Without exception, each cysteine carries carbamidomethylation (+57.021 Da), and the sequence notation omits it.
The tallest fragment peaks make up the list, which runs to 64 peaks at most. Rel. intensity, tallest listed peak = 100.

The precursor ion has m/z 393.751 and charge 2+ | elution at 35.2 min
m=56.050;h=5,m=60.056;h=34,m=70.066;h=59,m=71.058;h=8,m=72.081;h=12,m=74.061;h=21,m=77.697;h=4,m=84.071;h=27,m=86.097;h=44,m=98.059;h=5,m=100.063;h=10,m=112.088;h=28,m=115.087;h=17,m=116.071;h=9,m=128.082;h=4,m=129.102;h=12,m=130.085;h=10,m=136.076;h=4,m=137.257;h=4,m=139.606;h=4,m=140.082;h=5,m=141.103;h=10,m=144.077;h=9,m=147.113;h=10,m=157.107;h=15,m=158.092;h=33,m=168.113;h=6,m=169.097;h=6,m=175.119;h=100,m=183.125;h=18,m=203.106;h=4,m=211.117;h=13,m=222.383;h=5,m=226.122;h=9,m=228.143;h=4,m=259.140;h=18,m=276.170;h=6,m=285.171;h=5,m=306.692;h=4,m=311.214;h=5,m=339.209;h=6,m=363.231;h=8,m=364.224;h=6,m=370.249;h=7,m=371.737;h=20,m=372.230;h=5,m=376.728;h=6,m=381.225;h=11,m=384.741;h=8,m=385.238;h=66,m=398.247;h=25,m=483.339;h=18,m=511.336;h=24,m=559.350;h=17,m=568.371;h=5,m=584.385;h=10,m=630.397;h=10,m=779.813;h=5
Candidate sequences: {"RAGLLTR": "confident"}
Formula: C33H63N13O9
Calculated monoisotopic mass: 785.4872 Da
From protein: Small ribosomal subunit protein uS9 (rpsI, Q04MF5)
Position in protein: 100-106
Organism: Streptococcus pneumoniae
Stretches of unproven order: none
Labelled peaks: 175.119 (y1); 385.238 (precursor-NH3++); 86.097 (imm L/I); 158.092 (y1-NH3); 112.088 (imm R-NH3); 398.247 (b4); 511.336 (b5); 74.061 (imm T); 483.339 (a5); 259.140 (y2-NH3); 559.350 (y5); 157.107 (y1-H2O); 211.117 (b2-NH3); 381.225 (b4-NH3); 630.397 (y6); 384.741 (precursor-H2O++); 276.170 (y2); 372.230 (y3-NH3); 285.171 (b3); 228.143 (b2); 306.692 (b6++)

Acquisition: Species in the dataset: Streptococcus pneumoniae TIGR4 and Streptococcus pneumoniae D39. Recorded for this sample: strain: TIGR4; genotype: wild type; material: cell lysate; extract: size-exclusion fractions 4-5, >10 kDa, SDS-PAGE band. The digest was prepared with trypsin. Data acquired on Q Exactive HF.